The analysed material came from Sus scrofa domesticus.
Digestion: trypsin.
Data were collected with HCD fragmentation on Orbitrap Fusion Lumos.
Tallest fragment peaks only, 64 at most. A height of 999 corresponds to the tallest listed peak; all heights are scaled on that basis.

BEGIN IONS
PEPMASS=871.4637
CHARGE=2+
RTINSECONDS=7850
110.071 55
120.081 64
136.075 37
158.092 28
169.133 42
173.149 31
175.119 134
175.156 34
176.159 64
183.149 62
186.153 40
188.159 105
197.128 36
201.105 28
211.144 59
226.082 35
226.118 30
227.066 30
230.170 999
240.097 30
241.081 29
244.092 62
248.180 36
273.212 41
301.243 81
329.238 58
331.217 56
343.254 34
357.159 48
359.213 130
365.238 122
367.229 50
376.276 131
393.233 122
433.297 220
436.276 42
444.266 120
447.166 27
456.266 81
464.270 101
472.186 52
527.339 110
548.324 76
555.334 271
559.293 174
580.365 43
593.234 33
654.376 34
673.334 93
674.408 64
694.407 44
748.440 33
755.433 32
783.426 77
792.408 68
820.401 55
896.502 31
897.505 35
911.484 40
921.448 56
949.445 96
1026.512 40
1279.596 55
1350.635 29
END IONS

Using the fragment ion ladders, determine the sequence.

The precursor sits at m/z 871.4637 with charge 2+, so the neutral mass is 1740.913 Da.

y ladder as read from the C-terminus, with water plus a proton (19.018) as the base:
y1 376.276: +357.258 = K(+229.16)
y2 433.297: +57.021 = G
y3 580.365: +147.068 = F
y4 694.407: +114.042 = N
Remainder from the last y ion to MH+: 1047.51 = a gap, not read here

We read the b series from the N-terminus, starting from a proton (1.007):
b1 329.238: +328.231 = V with the terminal +229.16
b2 444.266: +115.028 = D
b3 559.293: +115.027 = D
b4 673.334: +114.041 = N
b5 820.401: +147.067 = F
b6 949.445: +129.044 = E

Across the two ladders, b 949.445 to the complement of y 694.407: 99.08 = V

Peptide match (tmt)-VDDNFEVNFGK(tmt); calc. mass 1740.909 Da.

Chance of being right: 99%
Fragment ions:
376.276: y(1)
433.297: y(2)
580.365: y(3)
694.407: y(4)
329.238: b(1)
444.266: b(2)
559.293: b(3)
673.334: b(4)
820.401: b(5)
949.445: b(6)
301.243: a(1)
792.408: a(5)
921.448: a(6)
120.081: immonium F
230.170: cleaved tag
Another precursor seems to contribute: (tmt)-EPVPMQDQEQVLNETVDGK(tmt) (3+), giving b(2) 456.266, y(3) 548.324, b(3) 555.334, y(5) 748.440, b(5) 783.426, b(6) 911.484, b(7) 1026.512